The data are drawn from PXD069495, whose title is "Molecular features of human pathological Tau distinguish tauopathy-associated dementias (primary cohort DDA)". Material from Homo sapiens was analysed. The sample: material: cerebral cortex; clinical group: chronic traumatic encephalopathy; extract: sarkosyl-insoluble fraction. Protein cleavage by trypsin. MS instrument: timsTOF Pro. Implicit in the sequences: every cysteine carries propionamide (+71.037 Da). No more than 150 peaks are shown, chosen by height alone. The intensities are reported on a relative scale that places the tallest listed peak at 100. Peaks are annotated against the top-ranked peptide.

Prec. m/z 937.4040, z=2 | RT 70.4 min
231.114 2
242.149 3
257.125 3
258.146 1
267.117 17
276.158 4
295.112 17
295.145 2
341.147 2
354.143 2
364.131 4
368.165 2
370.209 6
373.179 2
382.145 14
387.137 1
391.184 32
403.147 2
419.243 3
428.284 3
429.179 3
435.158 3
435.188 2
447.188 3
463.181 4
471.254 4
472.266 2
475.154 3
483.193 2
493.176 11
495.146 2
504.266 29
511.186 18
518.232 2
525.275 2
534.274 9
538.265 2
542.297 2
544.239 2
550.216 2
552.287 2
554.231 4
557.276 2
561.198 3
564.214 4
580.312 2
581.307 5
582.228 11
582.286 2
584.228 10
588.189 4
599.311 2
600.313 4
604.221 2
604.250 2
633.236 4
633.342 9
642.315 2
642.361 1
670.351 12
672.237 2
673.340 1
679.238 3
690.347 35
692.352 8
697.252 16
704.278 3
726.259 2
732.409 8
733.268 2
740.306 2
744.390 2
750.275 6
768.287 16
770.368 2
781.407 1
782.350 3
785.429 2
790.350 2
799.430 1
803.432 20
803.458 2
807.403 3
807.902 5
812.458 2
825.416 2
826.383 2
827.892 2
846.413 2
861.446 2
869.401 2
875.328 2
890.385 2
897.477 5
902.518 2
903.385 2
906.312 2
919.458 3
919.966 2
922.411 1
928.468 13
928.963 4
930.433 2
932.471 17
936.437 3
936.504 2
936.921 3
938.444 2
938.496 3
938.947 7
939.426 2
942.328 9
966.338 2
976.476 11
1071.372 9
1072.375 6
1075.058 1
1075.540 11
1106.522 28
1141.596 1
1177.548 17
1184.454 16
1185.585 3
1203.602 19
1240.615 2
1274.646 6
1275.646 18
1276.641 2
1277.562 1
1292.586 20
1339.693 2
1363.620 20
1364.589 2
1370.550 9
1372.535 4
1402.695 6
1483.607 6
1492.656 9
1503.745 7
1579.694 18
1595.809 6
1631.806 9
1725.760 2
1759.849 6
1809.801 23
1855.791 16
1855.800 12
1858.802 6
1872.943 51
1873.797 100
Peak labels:
b2-CH4SO	231.114
y2-H2O	258.146
a2	267.117
y2	276.158
b2	295.112
a3	354.143
b3-H2O	364.131
b3	382.145
y3	391.184
SEAD internal	403.147
FSEA internal	435.188
b4-CH4SO	447.188
a4	483.193
b4-H2O	493.176
y4	504.266
b4	511.186
ELWI internal	542.297
WIDE internal	544.239
a5	554.231
b5-H2O	564.214
b5	582.228
b6-H2O	679.238
y5	690.347
b6	697.252
b7-H2O	750.275
b7	768.287
y6-H2O	785.429
y13 2+	790.350
y6	803.432
y7	932.471
b8	942.328
b9	1071.372
b9 isotope	1072.375
y8	1106.522
y9	1177.548
b10	1184.454
y10	1292.586
y11	1363.620
b11	1370.550
b12	1483.607
y12	1492.656
y13	1579.694
precursor	1873.797
Ranking:
#1 M[Oxidation]FSEADACELWIDEK | confident
PTMs: oxidation on M1
Calculated monoisotopic mass: 1872.7910 Da
Precursor mass error: +1.3 ppm
Explained intensity: 54%
Bond coverage: 12 of 14
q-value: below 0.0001
From protein: Spectrin beta chain, non-erythrocytic 1 (SPTBN1, Q01082)
Organism: Homo sapiens
Order taken from the database: M1-F2, E14-K15
Another precursor seems to contribute: LQQTQAQVDEVVDIMR, charge 2, m/z 936.96; its peaks: b2 242.149, b3 370.209, y3 419.243, b4 471.254, y4 534.274, b5 599.311, y5 633.342, b6 670.351, y6 732.409, y7 861.446, b8 897.477, y8 976.476, y9 1075.540, y10 1203.602, b11 1240.615, y11 1274.646, b12 1339.693, y12 1402.695, y13 1503.745, y14 1631.806